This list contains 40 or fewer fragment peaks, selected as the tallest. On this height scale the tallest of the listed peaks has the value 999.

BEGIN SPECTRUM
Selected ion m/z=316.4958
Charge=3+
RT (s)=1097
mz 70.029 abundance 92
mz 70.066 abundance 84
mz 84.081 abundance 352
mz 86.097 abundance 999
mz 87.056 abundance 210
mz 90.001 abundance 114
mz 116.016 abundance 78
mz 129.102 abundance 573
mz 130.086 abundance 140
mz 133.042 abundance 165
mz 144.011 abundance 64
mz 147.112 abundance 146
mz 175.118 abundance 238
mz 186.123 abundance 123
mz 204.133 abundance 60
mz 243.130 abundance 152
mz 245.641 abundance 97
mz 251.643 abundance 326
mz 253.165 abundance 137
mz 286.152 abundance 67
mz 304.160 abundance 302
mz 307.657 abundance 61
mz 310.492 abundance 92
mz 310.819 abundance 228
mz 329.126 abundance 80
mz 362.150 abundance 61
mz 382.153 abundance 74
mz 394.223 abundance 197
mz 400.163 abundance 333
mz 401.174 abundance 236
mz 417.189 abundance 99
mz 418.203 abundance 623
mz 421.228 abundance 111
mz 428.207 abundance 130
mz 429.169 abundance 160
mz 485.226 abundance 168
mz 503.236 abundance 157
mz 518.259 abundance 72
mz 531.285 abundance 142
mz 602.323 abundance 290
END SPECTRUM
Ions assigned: 175.118 [y_1], 304.160 [y_2], 418.203 [y_3], 531.285 [y_4], 602.323 [y_5], 394.223 [y_7^2], 417.189 [b_4], 286.152 [y_2-H2O], 401.174 [y_3-NH3], 329.126 [b_3-NH3], 400.163 [b_4-NH3], 133.042 [a_1], 310.492 [p-H2O^3], 310.819 [p-NH3^3], 186.123 [GK internal], 84.081 [Imm-K-NH3], 86.097 [Imm-L/I], 87.056 [Imm-N]
Top candidate: C(+57.02)GKALNER, 99%
PTMs: carbamidomethylation on C1; Cleavages seen: 6 of 7; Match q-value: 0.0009; Organism: Homo sapiens; Order not fixed by the main ion series: G2-K3

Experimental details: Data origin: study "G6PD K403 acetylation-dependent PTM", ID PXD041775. The sample is from Homo sapiens. The study asks which posttranslational modifications of G6PD depend on acetylation of lysine 403. Site-specifically acetylated, Flag-tagged G6PD (acetyl-K403, or a control variant) was expressed in HEK293T cells by genetic code expansion, co-expressed with active Fyn kinase or catalytically inactive Fyn. It was then immunoprecipitated and analysed by LC-MS/MS for modification sites. The peptides come from proteins digested with trypsin. Measured on Q Exactive (HCD).